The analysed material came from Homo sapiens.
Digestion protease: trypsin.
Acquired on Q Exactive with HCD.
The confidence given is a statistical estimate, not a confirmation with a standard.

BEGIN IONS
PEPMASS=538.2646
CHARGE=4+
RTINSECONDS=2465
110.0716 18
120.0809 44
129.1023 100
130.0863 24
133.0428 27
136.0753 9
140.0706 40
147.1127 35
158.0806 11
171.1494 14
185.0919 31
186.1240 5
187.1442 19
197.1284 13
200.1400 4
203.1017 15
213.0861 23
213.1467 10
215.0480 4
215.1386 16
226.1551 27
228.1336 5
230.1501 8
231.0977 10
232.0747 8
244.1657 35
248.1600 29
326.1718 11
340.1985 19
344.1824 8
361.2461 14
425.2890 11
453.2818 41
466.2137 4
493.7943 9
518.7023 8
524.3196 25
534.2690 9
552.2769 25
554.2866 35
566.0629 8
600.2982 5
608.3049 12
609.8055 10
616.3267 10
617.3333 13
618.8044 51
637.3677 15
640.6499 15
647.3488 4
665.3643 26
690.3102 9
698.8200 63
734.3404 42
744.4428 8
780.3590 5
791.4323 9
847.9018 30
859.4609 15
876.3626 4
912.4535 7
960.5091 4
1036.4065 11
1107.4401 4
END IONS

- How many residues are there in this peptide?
  Its length is 19 residues.

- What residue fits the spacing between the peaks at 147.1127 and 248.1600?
  The distance between the peaks is 101.0473, which fits the residue mass of threonine (T), 101.0477.

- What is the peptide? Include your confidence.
  ETPKGGIAC[Carbamidomethyl]EC[Carbamidomethyl]RPGFELTK
Assignment confidence: secure

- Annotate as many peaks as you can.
  y(1)+ at 147.1127 | y(2)+ at 248.1600 | y(3)+ at 361.2461 | y(7)+ at 791.4323 | y(9)++ at 554.2866 | y(10)++ at 618.8044 | y(11)++ at 698.8200 | y(11)+++ at 466.2137 | y(12)++ at 734.3404 | y(15)++ at 847.9018 | y(16)+++ at 608.3049 | y(17)+++ at 640.6499 | b(2)+ at 231.0977 | y(1)-H2O+ at 129.1023 | y(1)-NH3+ at 130.0863 | y(2)-H2O+ at 230.1501 | y(10)-H2O++ at 609.8055 | y(11)-NH3++ at 690.3102 | b(2)-H2O+ at 213.0861 | b(6)-H2O+ at 552.2769 | b(7)-H2O+ at 665.3643 | a(2)+ at 203.1017 | KG internal at 186.1240 | LT-CO internal at 187.1442 | LT-H2O internal at 197.1284 | LT internal at 215.1386 | PK internal at 226.1551 | GGI internal at 228.1336 | AC[Carbamidomethyl] internal at 232.0747 | ELT-H2O internal at 326.1718 | PKGG internal at 340.1985 | ELT internal at 344.1824 | PKGGI internal at 453.2818 | PKGGIA internal at 524.3196 | F immonium at 120.0809 | C(cam) immonium at 133.0428

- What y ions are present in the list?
  y1, y2, y3, y7, y9, y10, y11, y12, y15, y16 and y17.

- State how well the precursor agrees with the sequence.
  The m/z should be 538.2647 in theory, so the error is -0.1 ppm.